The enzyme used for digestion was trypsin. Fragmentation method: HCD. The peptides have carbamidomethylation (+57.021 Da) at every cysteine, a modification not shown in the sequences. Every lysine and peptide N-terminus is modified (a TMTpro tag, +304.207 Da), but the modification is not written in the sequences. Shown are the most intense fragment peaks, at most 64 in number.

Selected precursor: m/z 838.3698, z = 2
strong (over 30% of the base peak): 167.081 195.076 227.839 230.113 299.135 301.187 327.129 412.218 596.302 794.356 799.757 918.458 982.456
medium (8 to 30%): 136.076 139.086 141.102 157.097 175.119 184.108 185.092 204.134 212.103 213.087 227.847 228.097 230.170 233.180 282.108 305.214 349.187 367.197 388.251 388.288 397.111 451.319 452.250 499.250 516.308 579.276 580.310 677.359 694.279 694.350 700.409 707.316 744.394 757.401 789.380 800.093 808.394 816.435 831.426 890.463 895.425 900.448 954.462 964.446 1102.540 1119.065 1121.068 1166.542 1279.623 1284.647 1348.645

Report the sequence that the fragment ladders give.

Precursor at m/z 838.3698 and 2+, hence neutral mass 1674.725 Da.

y series | from C-terminus | start H2O + H+ (19.018):
y2 230.113: +211.095 = a gap that could be N + P
y3 397.111: +166.998 = S(+79.97)
y ion 694.279: +297.168 = residues left unassigned
Interval from the last y ion to the full peptide (MH+): 981.45 = residues left unassigned

b series, reading in from the N-terminus, initial value a proton (1.007):
b1 452.250: +451.243 = M(+15.99) with the terminal +304.21
b2 580.310: +128.060 = Q
b3 694.350: +114.040 = N
b4 808.394: +114.044 = N
b5 895.425: +87.031 = S
b6 982.456: +87.031 = S
b8 1166.542: +184.086 = a gap that could be P + S
b9 1279.623: +113.081 = L/I
Remaining mass between the last b ion and MH+ - H2O: 378.10 = residues left unassigned

From these steps alone: M(+15.99)QNNSS<gap 184.086>LS(+79.97)<gap 211.095>. L is written for L/I.

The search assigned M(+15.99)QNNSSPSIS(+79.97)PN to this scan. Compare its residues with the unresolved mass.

PS accounts for the 184.086 gap (calc. 184.085).
PN accounts for the 211.095 gap (calc. 211.096).
Its calculated mass is 1674.725 Da, and the precursor gives 1674.725.

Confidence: 99%
Labelled peaks: 230.113 y(2); 397.111 y(3); 694.279 y(6); 452.250 b(1); 580.310 b(2); 694.350 b(3); 808.394 b(4); 895.425 b(5); 982.456 b(6); 1166.542 b(8); 1279.623 b(9); 212.103 y(2)-H2O; 213.087 y(2)-NH3; 299.135 y(3)-H3PO4; 412.218 y(4)-H3PO4; 499.250 y(5)-H3PO4; 596.302 y(6)-H3PO4; 516.308 b(2)-CH4SO; 744.394 b(4)-CH4SO; 831.426 b(5)-CH4SO; 918.458 b(6)-CH4SO; 964.446 b(6)-H2O; 1102.540 b(8)-CH4SO; 1348.645 b(10)-H3PO4; 954.462 a(6); 789.380 parent-H3PO4++; 157.097 internal SP-CO; 167.081 internal SP-H2O; 185.092 internal SP; 305.214 cleaved tag